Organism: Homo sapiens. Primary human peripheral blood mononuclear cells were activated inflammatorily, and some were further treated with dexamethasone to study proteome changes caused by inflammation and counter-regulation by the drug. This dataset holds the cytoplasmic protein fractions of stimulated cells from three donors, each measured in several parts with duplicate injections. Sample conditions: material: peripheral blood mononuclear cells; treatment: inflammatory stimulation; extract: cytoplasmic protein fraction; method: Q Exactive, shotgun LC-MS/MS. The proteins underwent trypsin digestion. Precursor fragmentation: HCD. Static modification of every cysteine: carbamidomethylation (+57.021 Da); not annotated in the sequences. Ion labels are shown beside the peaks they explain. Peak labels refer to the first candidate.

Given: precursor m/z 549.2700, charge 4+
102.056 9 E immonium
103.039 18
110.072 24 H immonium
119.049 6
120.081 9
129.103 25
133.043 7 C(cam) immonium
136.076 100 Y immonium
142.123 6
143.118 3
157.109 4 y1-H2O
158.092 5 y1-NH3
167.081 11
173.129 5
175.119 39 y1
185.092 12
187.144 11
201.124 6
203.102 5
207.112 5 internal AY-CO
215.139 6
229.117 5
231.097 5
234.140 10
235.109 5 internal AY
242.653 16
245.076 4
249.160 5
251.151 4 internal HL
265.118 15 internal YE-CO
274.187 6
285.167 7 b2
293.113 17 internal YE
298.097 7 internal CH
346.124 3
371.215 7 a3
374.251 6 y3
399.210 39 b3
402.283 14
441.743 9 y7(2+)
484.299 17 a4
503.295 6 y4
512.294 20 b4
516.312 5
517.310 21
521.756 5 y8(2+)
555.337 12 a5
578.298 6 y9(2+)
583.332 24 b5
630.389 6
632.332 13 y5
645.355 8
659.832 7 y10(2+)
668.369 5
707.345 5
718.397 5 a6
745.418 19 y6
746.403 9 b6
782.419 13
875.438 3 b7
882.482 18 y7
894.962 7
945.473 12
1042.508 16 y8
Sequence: RQNIAYEYLCHLEEAKR as its M+1 isotope - probable, 90%
Modifications: only the fixed ones | Formula: C95H149N29O29S | Theoretical neutral mass: 2192.0797 Da | Share of listed intensity explained: 64% | From protein: Ras GTPase-activating-like protein IQGAP2 (IQGAP2, Q13576) | Organism: Homo sapiens | Measured neutral mass: 2193.051 Da (M+1 peak) | Order not fixed by the main ion series: R1-Q2, A15-K16